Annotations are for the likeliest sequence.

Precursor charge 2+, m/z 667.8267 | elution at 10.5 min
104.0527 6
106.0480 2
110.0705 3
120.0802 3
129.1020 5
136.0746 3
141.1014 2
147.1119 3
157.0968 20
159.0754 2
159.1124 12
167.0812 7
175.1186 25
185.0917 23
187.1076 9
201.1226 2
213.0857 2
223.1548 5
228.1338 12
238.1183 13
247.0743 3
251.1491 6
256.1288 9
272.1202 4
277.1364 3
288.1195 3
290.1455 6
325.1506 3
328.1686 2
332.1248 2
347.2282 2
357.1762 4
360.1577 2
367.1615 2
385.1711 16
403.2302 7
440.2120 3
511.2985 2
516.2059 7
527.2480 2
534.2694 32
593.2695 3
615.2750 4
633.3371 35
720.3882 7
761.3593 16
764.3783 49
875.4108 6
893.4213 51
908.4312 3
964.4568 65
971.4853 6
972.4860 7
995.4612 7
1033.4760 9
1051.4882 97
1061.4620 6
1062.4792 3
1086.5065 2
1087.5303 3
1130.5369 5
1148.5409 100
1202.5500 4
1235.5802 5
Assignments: 175.1186 [y1], 290.1455 [y2], 403.2302 [y3], 534.2694 [y4], 633.3371 [y5], 764.3783 [y6], 893.4213 [y7], 964.4568 [y8], 1051.4882 [y9], 1148.5409 [y10], 1235.5802 [y11], 187.1076 [b2], 875.4108 [y7-H2O], 1033.4760 [y9-H2O], 1130.5369 [y10-H2O], 159.1124 [a2], 157.0968 [int SP-CO], 159.0754 [int SA], 167.0812 [int SP-H2O], 185.0917 [int SP], 238.1183 [int PSA-H2O], 256.1288 [int PSA], 288.1195 [int SAE], 332.1248 [int AEM], 360.1577 [int EMV], 385.1711 [int PSAE], 615.2750 [int PSAEMV], 104.0527 [imm(M)]
Matches:
1. VSPSAEMVMIDR: 99%
Modifications: none
Chemical formula: C55H95N15O19S2
Calculated monoisotopic mass: 1333.6370 Da
Precursor mass error: +1.4 ppm
Intensity explained: 80%
Bonds covered: 11 of 11
Precursor neutral mass: 1333.639 Da
Residues the ladder does not order: none

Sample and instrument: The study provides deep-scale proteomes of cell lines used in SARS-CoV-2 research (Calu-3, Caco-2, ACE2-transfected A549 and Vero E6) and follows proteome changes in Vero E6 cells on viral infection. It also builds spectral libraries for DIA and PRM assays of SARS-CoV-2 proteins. Protein digestion was performed with trypsin. Acquisition instrument: Orbitrap Fusion Lumos.